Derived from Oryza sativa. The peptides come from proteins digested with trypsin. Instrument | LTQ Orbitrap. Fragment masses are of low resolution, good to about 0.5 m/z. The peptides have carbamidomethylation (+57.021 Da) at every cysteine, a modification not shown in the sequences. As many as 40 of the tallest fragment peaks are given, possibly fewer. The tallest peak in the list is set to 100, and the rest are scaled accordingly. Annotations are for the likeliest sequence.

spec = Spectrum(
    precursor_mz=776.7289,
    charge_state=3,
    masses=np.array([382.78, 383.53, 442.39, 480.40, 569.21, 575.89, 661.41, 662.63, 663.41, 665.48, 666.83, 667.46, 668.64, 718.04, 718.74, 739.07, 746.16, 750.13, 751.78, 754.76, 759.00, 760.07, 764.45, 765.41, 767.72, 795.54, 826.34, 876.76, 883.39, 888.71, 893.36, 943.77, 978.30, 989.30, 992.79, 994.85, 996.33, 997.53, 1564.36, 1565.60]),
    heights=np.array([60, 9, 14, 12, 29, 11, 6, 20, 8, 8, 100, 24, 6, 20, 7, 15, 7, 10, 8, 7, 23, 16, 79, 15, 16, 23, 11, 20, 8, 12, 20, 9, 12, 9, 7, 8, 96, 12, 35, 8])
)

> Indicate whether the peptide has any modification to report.
No, none to report.

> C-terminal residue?
That is arginine (R).

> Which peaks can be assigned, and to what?
382.78 is y7^2, 442.39 is y4 or b8^2, 666.83 is y12^2, 718.04 is b13^2, 739.07 is b6, 746.16 is y7-18, 751.78 is y14^2, 764.45 is y7, 765.41 is y7+i, 795.54 is y15^2, 826.34 is b7, 876.76 is y16^2, 883.39 is b8, 893.36 is y8, 943.77 is b17^2, 978.30 is b9-18, 992.79 is b18^2, 996.33 is b9, 1564.36 is b14

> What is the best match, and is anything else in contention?
AIDYLYSGIPENVEPPQPVAR (99%)

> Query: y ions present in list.
y7, y8, y12, y14, y15 and y16.

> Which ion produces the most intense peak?
mz=666.83; ion=y12^2; description=the last 12 residues (PENVEPPQPVAR), charge 2+

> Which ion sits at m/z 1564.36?
m/z 1564.36 = b14; the first 14 residues (AIDYLYSGIPENVE), charge 1+.

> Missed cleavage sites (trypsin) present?
Count: 0.